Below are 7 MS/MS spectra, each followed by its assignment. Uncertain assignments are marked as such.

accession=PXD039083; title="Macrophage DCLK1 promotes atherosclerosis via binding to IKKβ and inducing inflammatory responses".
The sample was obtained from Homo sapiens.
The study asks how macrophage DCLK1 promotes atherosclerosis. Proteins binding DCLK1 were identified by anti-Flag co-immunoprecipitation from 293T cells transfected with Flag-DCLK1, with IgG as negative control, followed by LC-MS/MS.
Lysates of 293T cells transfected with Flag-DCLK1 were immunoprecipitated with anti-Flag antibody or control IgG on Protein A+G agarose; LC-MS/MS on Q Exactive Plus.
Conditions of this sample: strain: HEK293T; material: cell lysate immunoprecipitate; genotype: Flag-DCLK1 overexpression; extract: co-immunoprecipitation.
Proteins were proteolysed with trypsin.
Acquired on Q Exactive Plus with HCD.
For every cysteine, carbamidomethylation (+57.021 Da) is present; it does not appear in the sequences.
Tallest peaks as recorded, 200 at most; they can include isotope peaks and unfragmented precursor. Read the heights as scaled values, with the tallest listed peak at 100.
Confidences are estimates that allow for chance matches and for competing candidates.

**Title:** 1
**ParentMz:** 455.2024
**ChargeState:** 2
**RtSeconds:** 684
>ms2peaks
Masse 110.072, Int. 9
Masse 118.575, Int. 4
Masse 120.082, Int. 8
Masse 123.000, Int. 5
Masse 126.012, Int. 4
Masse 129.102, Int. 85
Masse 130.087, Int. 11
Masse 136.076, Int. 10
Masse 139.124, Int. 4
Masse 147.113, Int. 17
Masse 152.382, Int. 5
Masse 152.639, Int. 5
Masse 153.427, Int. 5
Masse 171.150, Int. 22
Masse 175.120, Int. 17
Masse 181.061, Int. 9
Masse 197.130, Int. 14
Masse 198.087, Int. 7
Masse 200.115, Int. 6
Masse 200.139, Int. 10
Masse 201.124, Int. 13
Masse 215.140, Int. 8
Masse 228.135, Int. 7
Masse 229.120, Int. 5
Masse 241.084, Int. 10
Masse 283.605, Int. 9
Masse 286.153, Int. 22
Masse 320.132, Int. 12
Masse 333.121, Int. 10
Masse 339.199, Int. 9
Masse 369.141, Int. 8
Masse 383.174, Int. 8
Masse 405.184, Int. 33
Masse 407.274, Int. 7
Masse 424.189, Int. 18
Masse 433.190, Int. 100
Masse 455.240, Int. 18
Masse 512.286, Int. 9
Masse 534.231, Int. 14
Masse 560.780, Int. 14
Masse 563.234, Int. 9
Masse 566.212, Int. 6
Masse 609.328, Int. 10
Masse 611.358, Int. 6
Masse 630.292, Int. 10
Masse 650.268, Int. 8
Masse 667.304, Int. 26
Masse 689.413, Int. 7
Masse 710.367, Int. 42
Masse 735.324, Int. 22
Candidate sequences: no peptide assigned

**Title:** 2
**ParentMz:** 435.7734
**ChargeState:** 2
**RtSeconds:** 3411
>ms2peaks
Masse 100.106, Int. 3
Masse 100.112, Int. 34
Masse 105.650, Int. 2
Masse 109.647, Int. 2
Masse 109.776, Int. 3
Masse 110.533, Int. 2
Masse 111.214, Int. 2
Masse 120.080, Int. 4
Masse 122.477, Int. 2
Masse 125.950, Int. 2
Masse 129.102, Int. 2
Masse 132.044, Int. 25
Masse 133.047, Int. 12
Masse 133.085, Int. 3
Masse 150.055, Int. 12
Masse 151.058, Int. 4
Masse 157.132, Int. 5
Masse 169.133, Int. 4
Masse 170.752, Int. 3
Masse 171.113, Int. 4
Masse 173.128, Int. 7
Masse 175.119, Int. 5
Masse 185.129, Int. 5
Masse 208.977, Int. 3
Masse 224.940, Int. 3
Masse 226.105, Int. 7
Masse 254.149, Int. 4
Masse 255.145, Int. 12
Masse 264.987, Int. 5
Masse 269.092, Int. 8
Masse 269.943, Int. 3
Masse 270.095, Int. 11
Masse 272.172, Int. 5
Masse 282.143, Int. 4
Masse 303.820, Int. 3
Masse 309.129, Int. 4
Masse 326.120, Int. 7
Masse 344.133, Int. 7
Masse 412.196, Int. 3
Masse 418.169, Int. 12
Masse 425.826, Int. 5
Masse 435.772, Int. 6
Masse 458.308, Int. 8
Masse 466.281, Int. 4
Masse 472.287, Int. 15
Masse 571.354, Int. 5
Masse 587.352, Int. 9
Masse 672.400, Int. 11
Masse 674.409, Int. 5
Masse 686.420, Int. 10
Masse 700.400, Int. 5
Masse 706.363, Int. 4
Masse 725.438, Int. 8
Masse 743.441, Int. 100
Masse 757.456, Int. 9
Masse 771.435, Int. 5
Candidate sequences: no confident match

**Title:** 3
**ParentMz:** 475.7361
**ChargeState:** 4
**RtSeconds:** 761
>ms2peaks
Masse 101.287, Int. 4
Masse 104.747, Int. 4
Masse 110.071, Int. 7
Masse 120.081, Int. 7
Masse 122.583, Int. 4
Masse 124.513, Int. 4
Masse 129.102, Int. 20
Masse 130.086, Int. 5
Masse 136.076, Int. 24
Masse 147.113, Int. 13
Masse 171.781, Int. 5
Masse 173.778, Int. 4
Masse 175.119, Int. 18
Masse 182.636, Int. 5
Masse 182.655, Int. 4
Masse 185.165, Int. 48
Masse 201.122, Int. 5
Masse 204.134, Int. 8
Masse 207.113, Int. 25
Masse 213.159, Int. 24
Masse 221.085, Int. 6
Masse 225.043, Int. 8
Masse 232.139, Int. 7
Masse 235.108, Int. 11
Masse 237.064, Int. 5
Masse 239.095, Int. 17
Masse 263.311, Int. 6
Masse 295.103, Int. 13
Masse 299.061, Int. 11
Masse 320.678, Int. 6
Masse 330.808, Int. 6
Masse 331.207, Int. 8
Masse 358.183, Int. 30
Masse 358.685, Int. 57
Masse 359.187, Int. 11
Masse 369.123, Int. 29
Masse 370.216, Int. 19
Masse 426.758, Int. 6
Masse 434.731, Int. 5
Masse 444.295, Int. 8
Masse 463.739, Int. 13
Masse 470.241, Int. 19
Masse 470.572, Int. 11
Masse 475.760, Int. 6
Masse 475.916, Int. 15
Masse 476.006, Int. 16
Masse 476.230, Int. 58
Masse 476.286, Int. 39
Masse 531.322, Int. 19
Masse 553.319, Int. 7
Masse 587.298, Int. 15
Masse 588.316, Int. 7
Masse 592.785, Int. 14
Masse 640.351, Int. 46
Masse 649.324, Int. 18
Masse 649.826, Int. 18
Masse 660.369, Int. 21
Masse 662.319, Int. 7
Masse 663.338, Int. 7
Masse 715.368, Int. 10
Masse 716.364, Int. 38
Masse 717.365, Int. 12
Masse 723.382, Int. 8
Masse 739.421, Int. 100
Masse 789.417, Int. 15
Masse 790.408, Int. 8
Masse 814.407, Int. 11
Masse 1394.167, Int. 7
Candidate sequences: no confident match

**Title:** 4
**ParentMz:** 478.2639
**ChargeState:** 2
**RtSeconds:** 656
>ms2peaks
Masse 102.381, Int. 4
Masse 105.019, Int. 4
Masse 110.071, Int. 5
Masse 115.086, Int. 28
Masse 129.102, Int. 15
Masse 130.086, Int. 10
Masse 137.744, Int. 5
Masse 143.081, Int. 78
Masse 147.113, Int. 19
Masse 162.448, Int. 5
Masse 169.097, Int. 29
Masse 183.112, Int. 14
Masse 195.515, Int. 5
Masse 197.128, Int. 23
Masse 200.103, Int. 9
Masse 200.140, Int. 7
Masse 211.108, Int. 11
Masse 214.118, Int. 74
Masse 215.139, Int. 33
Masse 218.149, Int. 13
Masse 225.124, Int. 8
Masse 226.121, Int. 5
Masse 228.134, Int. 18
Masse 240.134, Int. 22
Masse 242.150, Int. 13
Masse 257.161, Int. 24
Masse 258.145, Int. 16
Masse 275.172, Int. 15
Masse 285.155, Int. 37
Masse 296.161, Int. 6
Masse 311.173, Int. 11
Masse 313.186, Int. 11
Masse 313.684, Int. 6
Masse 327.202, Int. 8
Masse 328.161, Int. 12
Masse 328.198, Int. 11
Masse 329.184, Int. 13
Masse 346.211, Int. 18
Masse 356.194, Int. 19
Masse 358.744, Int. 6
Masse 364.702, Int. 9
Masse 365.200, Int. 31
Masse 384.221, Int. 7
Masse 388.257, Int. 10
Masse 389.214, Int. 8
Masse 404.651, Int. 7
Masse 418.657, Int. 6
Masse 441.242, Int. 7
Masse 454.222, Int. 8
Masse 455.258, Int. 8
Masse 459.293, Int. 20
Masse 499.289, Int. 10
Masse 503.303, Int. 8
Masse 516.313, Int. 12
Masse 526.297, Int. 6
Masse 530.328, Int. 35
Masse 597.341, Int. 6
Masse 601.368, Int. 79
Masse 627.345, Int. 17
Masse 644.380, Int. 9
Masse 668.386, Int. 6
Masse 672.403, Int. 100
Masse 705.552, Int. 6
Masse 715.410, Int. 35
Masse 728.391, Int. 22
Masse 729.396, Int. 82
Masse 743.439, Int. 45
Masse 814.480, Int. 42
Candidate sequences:
1) INPELNQK (70%)
What each peak is:
- y1-H2O, 129.102
- y1-NH3, 130.086
- y1, 147.113
- a2, 200.140
- b2-NH3, 211.108
- b2, 228.134
- y2-H2O, 257.161
- y2-NH3, 258.145
- y2, 275.172
- y6-NH3++, 356.194
- y6++, 364.702
- y3, 389.214
- b4, 454.222
- y6, 728.391

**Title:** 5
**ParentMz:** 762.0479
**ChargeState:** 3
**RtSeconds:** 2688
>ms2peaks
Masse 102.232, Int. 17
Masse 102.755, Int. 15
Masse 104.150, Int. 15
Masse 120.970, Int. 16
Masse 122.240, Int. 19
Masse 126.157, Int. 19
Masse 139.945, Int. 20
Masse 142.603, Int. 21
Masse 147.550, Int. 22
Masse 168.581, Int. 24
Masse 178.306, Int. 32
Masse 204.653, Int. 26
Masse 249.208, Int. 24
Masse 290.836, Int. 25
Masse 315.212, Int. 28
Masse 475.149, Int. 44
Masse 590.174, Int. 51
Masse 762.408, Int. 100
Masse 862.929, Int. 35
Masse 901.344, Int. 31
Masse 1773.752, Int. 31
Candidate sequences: unknown

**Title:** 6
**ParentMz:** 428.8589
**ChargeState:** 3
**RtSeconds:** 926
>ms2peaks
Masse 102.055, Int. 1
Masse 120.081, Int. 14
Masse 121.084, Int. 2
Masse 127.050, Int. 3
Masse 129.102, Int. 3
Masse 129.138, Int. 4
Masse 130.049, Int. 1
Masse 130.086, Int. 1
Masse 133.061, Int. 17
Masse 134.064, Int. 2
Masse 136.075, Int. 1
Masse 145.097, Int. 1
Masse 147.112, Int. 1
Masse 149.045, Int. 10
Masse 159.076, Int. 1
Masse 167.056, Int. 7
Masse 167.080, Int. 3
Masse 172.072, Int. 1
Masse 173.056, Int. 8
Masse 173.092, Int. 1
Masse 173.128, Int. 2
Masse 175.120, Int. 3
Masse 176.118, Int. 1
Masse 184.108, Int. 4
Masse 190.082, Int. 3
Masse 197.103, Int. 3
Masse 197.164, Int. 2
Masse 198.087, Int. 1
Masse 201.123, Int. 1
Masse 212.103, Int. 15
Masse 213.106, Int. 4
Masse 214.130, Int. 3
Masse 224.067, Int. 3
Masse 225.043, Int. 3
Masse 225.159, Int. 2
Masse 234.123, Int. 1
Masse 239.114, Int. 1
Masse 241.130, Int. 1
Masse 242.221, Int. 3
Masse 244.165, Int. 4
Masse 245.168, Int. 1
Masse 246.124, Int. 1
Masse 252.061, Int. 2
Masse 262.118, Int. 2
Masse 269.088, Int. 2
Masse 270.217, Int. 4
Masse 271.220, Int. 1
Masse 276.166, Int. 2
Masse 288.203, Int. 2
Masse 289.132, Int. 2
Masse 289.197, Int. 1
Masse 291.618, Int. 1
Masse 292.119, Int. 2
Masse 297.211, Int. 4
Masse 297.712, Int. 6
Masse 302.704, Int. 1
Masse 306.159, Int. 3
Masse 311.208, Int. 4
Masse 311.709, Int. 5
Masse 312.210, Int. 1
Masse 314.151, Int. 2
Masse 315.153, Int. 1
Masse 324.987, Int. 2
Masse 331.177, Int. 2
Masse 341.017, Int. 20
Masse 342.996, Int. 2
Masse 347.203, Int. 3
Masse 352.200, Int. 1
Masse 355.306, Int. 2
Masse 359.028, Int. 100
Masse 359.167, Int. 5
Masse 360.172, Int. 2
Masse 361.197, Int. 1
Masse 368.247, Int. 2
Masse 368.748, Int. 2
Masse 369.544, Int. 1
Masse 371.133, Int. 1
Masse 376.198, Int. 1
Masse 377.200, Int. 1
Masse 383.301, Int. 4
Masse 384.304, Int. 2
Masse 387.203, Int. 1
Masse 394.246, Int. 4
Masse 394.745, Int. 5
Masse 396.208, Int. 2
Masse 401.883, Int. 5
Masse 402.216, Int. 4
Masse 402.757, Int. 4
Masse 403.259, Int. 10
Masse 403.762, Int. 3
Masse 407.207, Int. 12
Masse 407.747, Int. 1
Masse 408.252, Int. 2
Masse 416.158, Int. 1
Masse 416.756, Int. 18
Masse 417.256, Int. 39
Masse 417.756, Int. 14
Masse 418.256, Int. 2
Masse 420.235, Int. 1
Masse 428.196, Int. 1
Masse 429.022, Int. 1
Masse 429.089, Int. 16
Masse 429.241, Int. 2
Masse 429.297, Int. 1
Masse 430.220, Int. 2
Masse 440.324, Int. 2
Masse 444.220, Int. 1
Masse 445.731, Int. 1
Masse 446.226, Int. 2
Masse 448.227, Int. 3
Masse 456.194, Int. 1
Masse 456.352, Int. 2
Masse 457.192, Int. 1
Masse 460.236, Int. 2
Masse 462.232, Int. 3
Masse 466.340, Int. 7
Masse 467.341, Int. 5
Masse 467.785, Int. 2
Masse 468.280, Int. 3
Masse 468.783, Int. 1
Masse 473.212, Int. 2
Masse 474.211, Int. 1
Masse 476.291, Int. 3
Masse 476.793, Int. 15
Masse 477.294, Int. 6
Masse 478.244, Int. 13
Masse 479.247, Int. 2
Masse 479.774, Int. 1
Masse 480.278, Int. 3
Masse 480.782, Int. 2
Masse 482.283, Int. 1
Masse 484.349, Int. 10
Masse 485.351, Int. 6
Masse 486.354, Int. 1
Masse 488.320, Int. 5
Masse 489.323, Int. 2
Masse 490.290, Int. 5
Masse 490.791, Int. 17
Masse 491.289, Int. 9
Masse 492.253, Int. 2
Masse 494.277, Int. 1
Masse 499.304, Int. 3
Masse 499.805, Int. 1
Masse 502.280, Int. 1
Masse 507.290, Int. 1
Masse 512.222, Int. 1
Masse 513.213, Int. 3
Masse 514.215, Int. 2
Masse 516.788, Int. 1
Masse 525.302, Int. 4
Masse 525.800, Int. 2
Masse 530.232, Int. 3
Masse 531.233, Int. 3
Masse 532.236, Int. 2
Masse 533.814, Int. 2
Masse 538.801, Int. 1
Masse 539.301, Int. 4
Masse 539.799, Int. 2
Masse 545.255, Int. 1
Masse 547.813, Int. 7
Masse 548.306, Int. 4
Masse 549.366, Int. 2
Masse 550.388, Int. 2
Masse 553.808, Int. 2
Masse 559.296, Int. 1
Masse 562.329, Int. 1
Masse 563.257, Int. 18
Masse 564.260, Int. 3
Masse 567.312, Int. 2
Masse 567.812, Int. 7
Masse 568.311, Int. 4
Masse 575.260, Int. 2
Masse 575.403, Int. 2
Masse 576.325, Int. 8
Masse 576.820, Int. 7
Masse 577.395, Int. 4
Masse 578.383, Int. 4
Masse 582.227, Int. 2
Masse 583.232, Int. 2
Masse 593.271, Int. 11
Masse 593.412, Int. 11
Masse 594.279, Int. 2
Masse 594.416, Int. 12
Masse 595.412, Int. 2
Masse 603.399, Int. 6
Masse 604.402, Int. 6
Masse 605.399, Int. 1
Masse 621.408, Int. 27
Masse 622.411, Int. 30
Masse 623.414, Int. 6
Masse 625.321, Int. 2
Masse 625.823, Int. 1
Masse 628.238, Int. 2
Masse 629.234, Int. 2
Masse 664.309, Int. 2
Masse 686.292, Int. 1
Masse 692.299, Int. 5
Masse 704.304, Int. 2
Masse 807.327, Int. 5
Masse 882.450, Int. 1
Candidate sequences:
1) GRFSDEDATRM (90%)
Modifications: none | Chemical formula: C51H81N17O20S | Monoisotopic mass: 1283.5564 Da | Share of listed intensity explained: 12%
What each peak is:
- imm(E), 102.055
- imm(F), 120.081
- imm(F) M+1, 121.084
- b2-NH3, 197.103
- b2, 214.130
- y2-NH3, 289.132
- y2, 306.159
- b3, 361.197
- y3, 407.207
- a4, 420.235
- b4, 448.227
- y4-H2O, 460.236
- y4, 478.244
- y4 M+1, 479.247
- b5, 563.257
- b5 M+1, 564.260
- y5-H2O, 575.260
- y5, 593.271
- y5 M+1, 594.279
- a6, 664.309
- b6, 692.299
- y6-H2O, 704.304
- b7, 807.327

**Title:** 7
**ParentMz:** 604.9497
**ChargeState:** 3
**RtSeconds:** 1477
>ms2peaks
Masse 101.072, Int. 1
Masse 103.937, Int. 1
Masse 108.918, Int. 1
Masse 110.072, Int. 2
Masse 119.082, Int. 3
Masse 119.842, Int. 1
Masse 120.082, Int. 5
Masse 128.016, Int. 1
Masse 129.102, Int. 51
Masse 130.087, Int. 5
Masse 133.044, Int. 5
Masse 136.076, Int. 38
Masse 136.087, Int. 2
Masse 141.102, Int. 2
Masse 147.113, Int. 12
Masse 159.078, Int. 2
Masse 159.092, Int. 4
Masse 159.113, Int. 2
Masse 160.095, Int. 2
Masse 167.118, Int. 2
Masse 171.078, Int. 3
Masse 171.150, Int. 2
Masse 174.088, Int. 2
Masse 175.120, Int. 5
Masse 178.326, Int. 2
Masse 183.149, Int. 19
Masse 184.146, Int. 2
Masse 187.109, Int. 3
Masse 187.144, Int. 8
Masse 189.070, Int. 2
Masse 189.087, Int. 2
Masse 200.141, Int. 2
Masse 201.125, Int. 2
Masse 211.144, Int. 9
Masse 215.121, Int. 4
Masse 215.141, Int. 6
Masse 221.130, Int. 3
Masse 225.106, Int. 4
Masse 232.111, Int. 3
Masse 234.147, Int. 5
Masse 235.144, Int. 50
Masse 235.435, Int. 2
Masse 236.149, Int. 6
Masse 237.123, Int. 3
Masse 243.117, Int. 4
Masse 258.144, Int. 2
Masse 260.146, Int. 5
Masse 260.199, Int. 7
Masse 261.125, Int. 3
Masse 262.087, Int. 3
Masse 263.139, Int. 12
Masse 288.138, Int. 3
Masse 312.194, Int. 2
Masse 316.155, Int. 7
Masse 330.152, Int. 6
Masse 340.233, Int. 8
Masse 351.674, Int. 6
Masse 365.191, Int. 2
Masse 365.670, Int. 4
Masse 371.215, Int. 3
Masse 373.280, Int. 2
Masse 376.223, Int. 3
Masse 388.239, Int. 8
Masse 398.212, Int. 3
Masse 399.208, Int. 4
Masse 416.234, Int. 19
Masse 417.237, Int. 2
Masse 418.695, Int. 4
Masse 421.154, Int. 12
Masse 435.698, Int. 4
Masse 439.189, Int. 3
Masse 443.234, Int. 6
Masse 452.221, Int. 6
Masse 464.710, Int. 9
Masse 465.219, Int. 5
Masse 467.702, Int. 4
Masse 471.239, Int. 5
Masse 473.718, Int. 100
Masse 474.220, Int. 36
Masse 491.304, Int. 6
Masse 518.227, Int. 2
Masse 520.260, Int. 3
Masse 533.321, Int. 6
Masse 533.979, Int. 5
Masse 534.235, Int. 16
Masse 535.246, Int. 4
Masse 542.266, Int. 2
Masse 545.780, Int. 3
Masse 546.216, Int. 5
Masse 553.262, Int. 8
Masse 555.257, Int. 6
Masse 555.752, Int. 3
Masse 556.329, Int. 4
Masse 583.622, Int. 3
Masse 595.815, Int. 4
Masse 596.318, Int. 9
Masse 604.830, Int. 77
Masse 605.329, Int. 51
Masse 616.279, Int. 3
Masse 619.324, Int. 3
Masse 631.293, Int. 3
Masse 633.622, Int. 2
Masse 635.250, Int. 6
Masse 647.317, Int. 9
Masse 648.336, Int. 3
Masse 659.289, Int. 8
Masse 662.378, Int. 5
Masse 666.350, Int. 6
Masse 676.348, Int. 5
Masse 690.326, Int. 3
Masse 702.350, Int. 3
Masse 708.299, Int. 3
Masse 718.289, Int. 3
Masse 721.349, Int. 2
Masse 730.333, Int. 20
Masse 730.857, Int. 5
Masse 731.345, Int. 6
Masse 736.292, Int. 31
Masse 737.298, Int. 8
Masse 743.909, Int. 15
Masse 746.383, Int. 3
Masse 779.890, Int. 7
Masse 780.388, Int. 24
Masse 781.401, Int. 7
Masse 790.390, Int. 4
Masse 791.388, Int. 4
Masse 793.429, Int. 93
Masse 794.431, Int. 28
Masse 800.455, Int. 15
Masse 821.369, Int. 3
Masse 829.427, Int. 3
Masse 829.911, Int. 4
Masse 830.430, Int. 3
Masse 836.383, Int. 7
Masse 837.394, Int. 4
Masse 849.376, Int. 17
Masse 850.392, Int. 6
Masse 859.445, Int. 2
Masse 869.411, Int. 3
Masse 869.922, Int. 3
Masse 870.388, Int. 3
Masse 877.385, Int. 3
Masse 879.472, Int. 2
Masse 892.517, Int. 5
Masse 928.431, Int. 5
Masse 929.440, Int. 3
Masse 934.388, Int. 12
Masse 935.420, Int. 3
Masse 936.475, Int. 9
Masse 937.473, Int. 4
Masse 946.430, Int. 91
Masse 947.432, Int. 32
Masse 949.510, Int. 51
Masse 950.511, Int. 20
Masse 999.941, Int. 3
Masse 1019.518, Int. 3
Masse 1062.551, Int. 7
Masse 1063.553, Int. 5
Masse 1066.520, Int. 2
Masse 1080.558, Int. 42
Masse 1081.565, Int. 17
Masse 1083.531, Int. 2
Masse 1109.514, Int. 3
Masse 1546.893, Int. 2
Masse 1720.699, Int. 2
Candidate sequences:
1) CDRNLAM[+15.9949]GVNLTSMSK (90%)
Modifications: oxidation on M7 | Chemical formula: C71H125N23O26S3 | Monoisotopic mass: 1811.8328 Da | Share of listed intensity explained: 16% | From protein: Proliferating cell nuclear antigen (PCNA, P12004) | Taxon: Homo sapiens
What each peak is:
- y1-H2O, 129.102
- y1-NH3, 130.087
- a1, 133.044
- y1, 147.113
- y2, 234.147
- b5++, 330.152
- y3, 365.191
- b6++, 365.670
- b7++, 439.189
- y4, 452.221
- b8++, 467.702
- y5-H2O, 535.246
- y10++, 542.266
- b4, 546.216
- y5, 553.262
- prec-CH4SO+++, 583.622
- y6-H2O, 648.336
- b5, 659.289
- y6, 666.350
- b6, 730.333
- y7, 780.388
- a7, 849.376
- b8-CH4SO, 870.388
- b7, 877.385
- y8, 879.472
- b8, 934.388
- y9, 936.475
- y9 M+1, 937.473
- y10-CH4SO, 1019.518
- y10, 1083.531